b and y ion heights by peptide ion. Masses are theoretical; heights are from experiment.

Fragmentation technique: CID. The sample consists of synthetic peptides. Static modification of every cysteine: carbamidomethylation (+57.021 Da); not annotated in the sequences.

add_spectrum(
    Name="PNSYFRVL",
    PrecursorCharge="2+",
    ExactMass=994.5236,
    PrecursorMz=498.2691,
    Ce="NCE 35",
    mz=[212.103,231.170,267.674,299.135,349.205,383.188,387.271,392.721,432.722,449.743,462.198,534.340,609.267,697.403,765.368,784.435,864.436,898.478],
    y=[46,3,1,18,2,23,19,2,51,2,8,63,3,37,5,100,11,31],
    ann=["b2","y2","y4²⁺","b3","y5²⁺","b6²⁺","y3","y6²⁺","b7²⁺","y7²⁺","b4","y4","b5","y5","b6","y6","b7","y7"]
)

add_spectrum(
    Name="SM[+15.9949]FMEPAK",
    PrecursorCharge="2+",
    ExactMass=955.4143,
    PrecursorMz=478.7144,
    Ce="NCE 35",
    mz=[218.150,235.075,315.203,382.143,435.198,444.245,513.184,575.286,642.226,722.354,810.316],
    y=[7,21,17,12,7,9,4,18,10,100,4],
    ann=["y2","b2","y3","b3","y7²⁺","y4","b4","y5","b5","y6","b7"]
)

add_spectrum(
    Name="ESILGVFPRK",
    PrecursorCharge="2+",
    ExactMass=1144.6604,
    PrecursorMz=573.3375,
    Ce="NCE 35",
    mz=[217.082,303.214,323.705,330.166,352.216,400.267,408.758,443.250,465.300,500.271,508.816,547.335,599.340,646.404,703.425,746.408,816.509,843.461,929.593,999.562,1016.625],
    y=[3,2,1,12,5,18,17,7,14,5,12,54,3,17,100,2,33,1,2,7,1],
    ann=["b2","y2","y5²⁺","b3","y6²⁺","y3","y7²⁺","b4","y8²⁺","b5","y9²⁺","y4","b6","y5","y6","b7","y7","b8","y8","b9","y9"]
)

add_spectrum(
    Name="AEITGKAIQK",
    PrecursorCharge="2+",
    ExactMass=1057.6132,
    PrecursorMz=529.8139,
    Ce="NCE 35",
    mz=[201.087,275.171,294.197,314.171,322.708,373.232,388.255,392.732,415.219,429.774,456.761,459.293,472.240,494.295,587.388,600.335,644.409,671.372,745.457,784.456,858.541,912.515],
    y=[20,7,2,8,2,13,5,14,15,100,4,14,9,42,5,4,41,6,60,14,21,21],
    ann=["b2","y2","y5²⁺","b3","y6²⁺","y7²⁺","y3","b8²⁺","b4","y8²⁺","b9²⁺","y4","b5","y9²⁺","y5","b6","y6","b7","y7","b8","y8","b9"]
)

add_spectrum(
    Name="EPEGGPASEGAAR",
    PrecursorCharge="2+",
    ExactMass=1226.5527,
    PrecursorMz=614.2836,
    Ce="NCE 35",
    mz=[175.119,246.156,317.193,356.145,374.215,379.693,408.204,413.167,436.715,470.188,501.236,503.257,567.241,590.289,638.278,661.326,758.379,815.401,854.353,872.422,982.411,1001.465,1053.448],
    y=[5,23,8,8,55,12,4,2,2,5,29,64,10,100,3,11,92,24,2,31,1,5,5],
    ann=["y1","y2","y3","b3","y4","y8²⁺","y9²⁺","b4","y10²⁺","b5","y11²⁺","y5","b6","y6","b7","y7","y8","y9","b9","y10","b11","y11","b12"]
)

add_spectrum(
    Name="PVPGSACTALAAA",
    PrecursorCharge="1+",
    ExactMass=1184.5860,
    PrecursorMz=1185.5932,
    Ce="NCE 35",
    mz=[517.298,669.302,748.366,770.350,841.387,954.471,989.472,1025.508,1088.541,1096.546],
    y=[2,3,1,4,14,39,96,71,1,100],
    ann=["y6","b7","y8","b8","b9","b10","y11","b11","y12","b12"]
)

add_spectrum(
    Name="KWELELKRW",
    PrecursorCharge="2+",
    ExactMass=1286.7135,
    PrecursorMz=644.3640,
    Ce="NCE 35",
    mz=[205.097,315.182,343.679,361.198,366.214,422.756,444.224,487.277,489.293,542.319,557.308,580.317,602.377,686.351,731.420,799.435,844.504,927.530,973.547,1083.631,1159.626],
    y=[7,5,3,11,2,7,7,9,10,50,11,100,22,5,20,7,35,7,43,2,27],
    ann=["y1","b2","b5²⁺","y2","y5²⁺","y6²⁺","b3","y7²⁺","y3","b8²⁺","b4","y8²⁺","y4","b5","y5","b6","y6","b7","y7","b8","y8"]
)

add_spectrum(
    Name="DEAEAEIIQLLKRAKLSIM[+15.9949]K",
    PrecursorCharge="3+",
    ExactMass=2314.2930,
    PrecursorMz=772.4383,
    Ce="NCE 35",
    mz=[245.077,294.148,316.114,407.232,445.157,481.794,494.264,516.194,545.842,602.384,607.348,645.236,658.926,677.367,722.955,735.443,755.417,758.320,779.497,790.936,806.480,836.039,854.983,871.404,900.561,911.525,936.079,955.041,962.582,999.463,1000.600,1011.583,1036.119,1085.101,1090.677,1112.547],
    y=[12,3,9,2,6,3,5,3,5,4,6,7,6,1,15,6,11,7,7,2,3,38,10,5,59,5,100,4,6,2,59,7,84,17,1,3],
    ann=["b2","y2","b3","y3","b4","y8²⁺","y4","b5","y9²⁺","y10²⁺","y5","b6","y11²⁺","b12²⁺","y12²⁺","y6","b13²⁺","b7","y13²⁺","b14²⁺","y7","y14²⁺","b15²⁺","b8","y15²⁺","b16²⁺","y16²⁺","b17²⁺","y8","b9","y17²⁺","b18²⁺","y18²⁺","b19²⁺","y9","b10"]
)

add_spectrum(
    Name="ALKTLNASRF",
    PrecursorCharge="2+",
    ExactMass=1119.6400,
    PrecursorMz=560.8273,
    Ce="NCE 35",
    mz=[166.086,185.128,313.223,322.187,356.721,400.237,404.719,409.219,414.271,468.767,478.288,480.257,525.309,527.355,594.299,641.398,707.383,712.435,799.467,808.431,936.526,955.568],
    y=[3,5,8,5,2,2,3,10,17,100,64,15,23,14,25,16,39,6,1,76,10,3],
    ann=["y1","b2","b3","y2","b7²⁺","b8²⁺","y7²⁺","y3","b4","y8²⁺","b9²⁺","y4","y9²⁺","b5","y5","b6","y6","b7","b8","y7","y8","b9"]
)

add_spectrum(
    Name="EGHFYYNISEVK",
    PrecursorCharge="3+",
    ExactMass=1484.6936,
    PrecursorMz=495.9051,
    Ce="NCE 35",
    mz=[147.113,231.632,246.181,288.174,317.635,345.195,375.224,399.166,426.727,456.188,462.256,471.199,512.730,556.246,575.340,620.767,634.262,650.322,670.301,678.833,689.383,797.325,911.368],
    y=[2,1,9,6,1,7,11,9,4,16,100,2,20,2,32,8,9,1,2,2,20,6,17],
    ann=["y1","y4²⁺","y2","y5²⁺","b5²⁺","y6²⁺","y3","b6²⁺","y7²⁺","b7²⁺","y4","b4","b8²⁺","b9²⁺","y5","b10²⁺","b5","y10²⁺","b11²⁺","y11²⁺","y6","b6","b7"]
)